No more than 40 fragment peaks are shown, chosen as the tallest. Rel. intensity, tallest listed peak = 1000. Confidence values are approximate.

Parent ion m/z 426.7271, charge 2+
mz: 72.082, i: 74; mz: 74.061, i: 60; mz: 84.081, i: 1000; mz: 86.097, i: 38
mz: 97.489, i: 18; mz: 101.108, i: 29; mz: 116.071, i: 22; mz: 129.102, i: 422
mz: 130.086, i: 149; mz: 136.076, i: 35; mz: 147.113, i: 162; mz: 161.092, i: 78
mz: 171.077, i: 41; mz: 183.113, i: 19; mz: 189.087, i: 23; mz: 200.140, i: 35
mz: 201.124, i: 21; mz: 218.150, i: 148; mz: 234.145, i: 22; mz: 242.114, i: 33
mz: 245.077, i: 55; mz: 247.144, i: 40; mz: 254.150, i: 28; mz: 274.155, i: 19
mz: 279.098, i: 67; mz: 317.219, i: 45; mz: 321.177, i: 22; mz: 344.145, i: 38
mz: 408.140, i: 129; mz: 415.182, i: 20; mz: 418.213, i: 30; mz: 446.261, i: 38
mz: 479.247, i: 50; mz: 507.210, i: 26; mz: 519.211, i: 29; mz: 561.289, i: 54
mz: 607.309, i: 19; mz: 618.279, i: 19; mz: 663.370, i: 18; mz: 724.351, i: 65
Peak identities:
y1+ +K 147.113
y2+ +A 218.150
y3+ +V 317.219
y4+ +E 446.261
y5+ +D 561.289
y6+ +Y 724.351
y1-H2O+ 129.102
y1-NH3+ 130.086
y2-H2O+ 200.140
y2-NH3+ 201.124
b2-H2O+ 274.155
b4-NH3+ 519.211
b5-NH3+ 618.279
a1+ 101.108
prec-NH3++ 418.213
int. DEV 344.145
int. YDE 408.140
int. DEVA 415.182
int. YDEV 507.210
imm(V) 72.082
imm(K-NH3) 84.081
imm(Y) 136.076
Sequence: KYDEVAK
Conf.: 99%
Other contenders: none
Molecular formula: C38H61N9O13; Calculated mass: 851.4389 Da; Mass error: +0.9 ppm; Matched intensity: 80%; Backbone bonds with an ion: 6 of 6

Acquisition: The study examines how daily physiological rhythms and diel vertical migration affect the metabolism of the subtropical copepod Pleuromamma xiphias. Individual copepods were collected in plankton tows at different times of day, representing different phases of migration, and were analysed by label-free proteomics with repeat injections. Experimental condition: organism: Pleuromamma xiphias; material: whole body (single copepod); setting: open ocean, subtropical Atlantic, plankton tow. The digesting enzyme was trypsin. Instrument used: Q Exactive. Fragmentation used: HCD.